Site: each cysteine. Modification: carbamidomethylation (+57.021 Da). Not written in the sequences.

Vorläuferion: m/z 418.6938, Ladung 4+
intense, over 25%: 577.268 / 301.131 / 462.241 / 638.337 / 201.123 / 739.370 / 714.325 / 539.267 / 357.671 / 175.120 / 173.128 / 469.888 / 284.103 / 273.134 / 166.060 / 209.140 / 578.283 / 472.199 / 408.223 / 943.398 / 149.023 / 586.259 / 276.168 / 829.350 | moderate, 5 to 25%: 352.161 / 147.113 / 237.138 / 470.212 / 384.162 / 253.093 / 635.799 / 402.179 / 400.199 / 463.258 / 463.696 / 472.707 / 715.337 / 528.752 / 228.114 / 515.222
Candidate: TYHVDINDHDWTR 99%
Molecular formula: C73H102N22O24; Monoisotopic mass: 1670.7437 Da; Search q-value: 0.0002; Source protein: Semenogelin-2 (SEMG2, Q02383); Species: Homo sapiens; Order not fixed by the main ion series: T1-Y2
What each peak is:
mz,ion
175.120,y1 +R
276.168,y2 +T
462.241,y3 +W
577.268,y4 +D
714.325,y5 +H
357.671,y5 2+
829.350,y6 +D
943.398,y7 +N
472.199,y7 2+
528.752,y8 2+ +I
586.259,y9 2+ +D
635.799,y10 2+ +V
469.888,y11 3+ +H
402.179,b3 +TYH
463.696,y7-NH3 2+
384.162,b3-H2O
253.093,internal-DH
273.134,internal-YH-CO
301.131,internal-YH
352.161,internal-HVD
400.199,internal-YHV
515.222,internal-YHVD

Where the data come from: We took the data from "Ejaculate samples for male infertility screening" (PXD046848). The sample was obtained from Homo sapiens. Sample details: material: seminal plasma; clinical group: healthy normozoospermic fertile. Digested with trypsin. The instrument in this experiment was Q Exactive HF.